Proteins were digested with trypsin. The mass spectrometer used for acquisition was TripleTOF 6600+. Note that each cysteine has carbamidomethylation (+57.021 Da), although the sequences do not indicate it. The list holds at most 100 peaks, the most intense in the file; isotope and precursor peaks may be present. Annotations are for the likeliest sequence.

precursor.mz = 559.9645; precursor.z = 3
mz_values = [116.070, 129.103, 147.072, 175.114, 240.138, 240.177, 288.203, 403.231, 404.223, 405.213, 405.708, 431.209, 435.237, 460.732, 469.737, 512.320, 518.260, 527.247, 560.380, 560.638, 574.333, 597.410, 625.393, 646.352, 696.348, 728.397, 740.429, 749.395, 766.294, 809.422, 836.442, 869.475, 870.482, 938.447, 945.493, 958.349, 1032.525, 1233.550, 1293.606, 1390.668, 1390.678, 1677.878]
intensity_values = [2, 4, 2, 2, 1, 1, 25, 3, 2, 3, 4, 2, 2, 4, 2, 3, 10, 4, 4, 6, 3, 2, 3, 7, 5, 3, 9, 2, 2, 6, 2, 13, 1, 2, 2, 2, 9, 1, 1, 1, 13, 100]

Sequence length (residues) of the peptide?
Number of residues: 13.

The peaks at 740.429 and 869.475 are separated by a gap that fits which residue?
The step is 129.046; glutamate (E) has residue mass 129.043 and matches it.

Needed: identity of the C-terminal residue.
The residue is arginine (R).

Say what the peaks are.
y2 +LR (288.20); y3 +D (403.23); y4 +D (518.26); y5 +K (646.35); y6 +Y (809.42); y6^2+ (405.21); y7 +E (938.45); y7^2+ (469.74); y8^2+ +D (527.25); b4 (512.32); b5 +L (625.39); b6 +D (740.43); b7 +E (869.48); b7^2+ (435.24); b8 +Y (1032.53); b11 +KDD (1390.68); y7-H2O^2+ (460.73); y11-NH3^2+ (696.35); a5 (597.41); precursor (1677.88); b7 13C (870.48)

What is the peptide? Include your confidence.
IREILDEYKDDLR
Match confidence: 0.99